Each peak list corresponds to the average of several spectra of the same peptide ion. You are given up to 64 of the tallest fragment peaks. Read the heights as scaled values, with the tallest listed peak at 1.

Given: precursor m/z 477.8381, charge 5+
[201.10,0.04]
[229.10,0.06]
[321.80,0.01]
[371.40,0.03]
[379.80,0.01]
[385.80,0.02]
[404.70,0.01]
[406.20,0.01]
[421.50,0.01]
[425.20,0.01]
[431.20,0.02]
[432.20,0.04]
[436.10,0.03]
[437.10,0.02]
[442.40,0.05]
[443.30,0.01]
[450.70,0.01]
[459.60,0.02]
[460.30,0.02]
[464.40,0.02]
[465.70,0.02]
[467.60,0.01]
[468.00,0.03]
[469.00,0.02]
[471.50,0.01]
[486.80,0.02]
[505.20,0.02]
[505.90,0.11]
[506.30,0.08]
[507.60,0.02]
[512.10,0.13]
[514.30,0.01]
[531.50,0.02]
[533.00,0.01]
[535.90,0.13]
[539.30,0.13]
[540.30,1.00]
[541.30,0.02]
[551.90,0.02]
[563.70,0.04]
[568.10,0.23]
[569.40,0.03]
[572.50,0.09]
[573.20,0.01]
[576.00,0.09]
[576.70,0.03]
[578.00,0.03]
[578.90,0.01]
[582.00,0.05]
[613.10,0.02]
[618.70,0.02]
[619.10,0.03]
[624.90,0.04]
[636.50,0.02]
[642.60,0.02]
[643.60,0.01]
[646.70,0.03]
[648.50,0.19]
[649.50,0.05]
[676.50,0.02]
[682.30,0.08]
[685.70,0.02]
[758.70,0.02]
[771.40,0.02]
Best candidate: VELTAEQVSHHGPESAAHVVC(cam)K
ID confidence: near certain
Other possibilities: none
Modifications: carbamidomethylation on C21 | Formula: C101H161N31O34S | Share of listed intensity explained: 14% | Order not fixed by the main ion series: V1-E2, A5-V8, S9-H11, G12-H18, V19-K22
Assigned peaks: {"201.10": "a_2", "229.10": "b_2", "505.20": "y_4", "506.30": "y_14+++", "578.00": "y_11++", "648.50": "y_18+++", "682.30": "y_19+++"}

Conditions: The origin of the sample is Schizosaccharomyces pombe. Fragmentation used: CID. Expect fragment mass errors of up to 0.5 m/z.